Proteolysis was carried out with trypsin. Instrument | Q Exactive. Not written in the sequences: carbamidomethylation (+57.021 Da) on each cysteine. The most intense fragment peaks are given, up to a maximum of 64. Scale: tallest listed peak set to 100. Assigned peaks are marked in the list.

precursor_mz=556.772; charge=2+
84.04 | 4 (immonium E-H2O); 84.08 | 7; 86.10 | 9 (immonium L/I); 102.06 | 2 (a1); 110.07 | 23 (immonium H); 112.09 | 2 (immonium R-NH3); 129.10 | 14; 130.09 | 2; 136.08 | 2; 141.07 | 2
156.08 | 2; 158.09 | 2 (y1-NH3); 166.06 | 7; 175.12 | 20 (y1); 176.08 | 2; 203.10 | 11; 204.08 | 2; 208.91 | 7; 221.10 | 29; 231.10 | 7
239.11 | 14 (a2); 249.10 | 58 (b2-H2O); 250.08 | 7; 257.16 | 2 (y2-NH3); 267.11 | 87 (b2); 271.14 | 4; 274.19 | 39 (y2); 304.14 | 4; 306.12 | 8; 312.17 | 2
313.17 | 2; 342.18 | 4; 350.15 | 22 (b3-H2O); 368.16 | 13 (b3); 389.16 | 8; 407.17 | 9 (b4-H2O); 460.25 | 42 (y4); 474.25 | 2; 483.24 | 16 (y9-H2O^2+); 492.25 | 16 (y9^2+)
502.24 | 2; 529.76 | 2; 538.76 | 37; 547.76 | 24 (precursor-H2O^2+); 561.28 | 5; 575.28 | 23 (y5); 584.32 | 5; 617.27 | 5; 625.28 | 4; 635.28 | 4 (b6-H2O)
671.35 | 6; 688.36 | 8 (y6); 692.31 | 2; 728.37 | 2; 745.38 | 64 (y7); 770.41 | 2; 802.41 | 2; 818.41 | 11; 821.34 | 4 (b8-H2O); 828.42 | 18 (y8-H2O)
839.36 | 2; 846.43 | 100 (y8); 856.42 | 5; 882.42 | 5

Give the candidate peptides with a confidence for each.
{"EHTGLDGEVR": "99%"}